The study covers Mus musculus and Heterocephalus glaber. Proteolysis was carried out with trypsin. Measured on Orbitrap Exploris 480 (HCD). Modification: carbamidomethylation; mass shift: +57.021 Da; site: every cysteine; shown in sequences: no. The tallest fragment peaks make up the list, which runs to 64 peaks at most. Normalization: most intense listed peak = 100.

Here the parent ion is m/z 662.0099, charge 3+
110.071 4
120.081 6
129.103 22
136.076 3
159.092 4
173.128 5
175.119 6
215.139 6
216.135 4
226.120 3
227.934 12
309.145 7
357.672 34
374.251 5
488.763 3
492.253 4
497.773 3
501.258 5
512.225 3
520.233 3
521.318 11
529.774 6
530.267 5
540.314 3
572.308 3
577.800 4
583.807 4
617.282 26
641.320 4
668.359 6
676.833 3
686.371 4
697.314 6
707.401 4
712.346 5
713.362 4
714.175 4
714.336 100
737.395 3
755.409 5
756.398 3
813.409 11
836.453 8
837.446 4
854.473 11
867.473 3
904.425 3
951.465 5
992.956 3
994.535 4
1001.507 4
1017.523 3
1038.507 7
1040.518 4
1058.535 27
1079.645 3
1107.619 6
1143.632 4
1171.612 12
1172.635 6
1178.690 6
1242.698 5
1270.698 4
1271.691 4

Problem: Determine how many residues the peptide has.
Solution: 17 amino acid residues.

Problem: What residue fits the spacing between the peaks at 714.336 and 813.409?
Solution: The gap amounts to 99.073; the matching residue is valine (V) at residue mass 99.068.

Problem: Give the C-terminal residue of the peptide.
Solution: R = arginine.

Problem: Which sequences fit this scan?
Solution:
1. ENIRIEVM(+15.99)GLVPPANCR: 0.99

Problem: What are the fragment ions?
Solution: 175.119 = y1, 309.145 = y5++, 357.672 = y6++, 492.253 = y9++, 501.258 = b8++, 520.233 = y4, 529.774 = b9++, 577.800 = b10-NH3++, 617.282 = y5, 697.314 = y6-NH3, 714.336 = y6, 737.395 = b6-H2O, 755.409 = b6, 813.409 = y7, 836.453 = b7-H2O, 837.446 = b7-NH3, 854.473 = b7, 994.535 = b9-CH4SO, 1001.507 = b8, 1040.518 = b9-H2O, 1058.535 = b9, 1107.619 = b10-CH4SO, 1171.612 = b10, 1270.698 = b11, 1271.691 = b11 isotope